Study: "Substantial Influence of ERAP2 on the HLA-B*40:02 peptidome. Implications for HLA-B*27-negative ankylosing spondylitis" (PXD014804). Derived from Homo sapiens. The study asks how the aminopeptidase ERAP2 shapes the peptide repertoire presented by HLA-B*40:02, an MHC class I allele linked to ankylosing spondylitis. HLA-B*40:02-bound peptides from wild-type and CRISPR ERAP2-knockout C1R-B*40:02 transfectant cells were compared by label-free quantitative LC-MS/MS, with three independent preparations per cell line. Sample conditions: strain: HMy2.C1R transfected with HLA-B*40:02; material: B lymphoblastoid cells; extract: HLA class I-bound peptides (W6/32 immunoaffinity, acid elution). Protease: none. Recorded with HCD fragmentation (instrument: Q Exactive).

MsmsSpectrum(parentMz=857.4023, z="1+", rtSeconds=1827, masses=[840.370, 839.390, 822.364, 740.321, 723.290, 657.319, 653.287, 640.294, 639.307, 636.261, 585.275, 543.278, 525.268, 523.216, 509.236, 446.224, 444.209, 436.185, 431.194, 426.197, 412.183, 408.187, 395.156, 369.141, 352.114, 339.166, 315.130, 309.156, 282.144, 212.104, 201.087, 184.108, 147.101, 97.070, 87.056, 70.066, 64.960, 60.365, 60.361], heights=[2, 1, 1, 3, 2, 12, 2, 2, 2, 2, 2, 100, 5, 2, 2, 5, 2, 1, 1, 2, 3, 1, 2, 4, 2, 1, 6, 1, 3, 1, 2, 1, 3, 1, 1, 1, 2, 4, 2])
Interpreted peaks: 446.22 [y5]; 543.28 [y6 +P]; 657.32 [y7 +N]; 201.09 [b2 +AE]; 315.13 [b3 +N]; 412.18 [b4 +P]; 509.24 [b5 +P]; 653.29 [b7 +SG]; 740.32 [b8 +S]; 525.27 [y6-H2O]; 639.31 [y7-H2O]; 640.29 [y7-NH3]; 395.16 [b4-NH3]; 636.26 [b7-NH3]; 723.29 [b8-NH3]; 839.39 [p-H2O]; 840.37 [p-NH3]; 184.11 [internal NP-CO]; 212.10 [internal NP]; 282.14 [internal PPS]; 309.16 [internal NPP]; 339.17 [internal PPSG]; 426.20 [internal PPSGS]; 70.07 [imm. P]; 87.06 [imm. N]
Candidate sequences: {"AENPPSGSV": "99%"}
Mods: none | Precursor mass error: +2.8 ppm | Backbone bonds with an ion: 6 of 8 | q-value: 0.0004 | From protein: Mortality factor 4-like protein 2 (MORF4L2, Q15014) | Location: 64-72 | Organism: Homo sapiens | Order taken from the database: A1-E2, S6-G7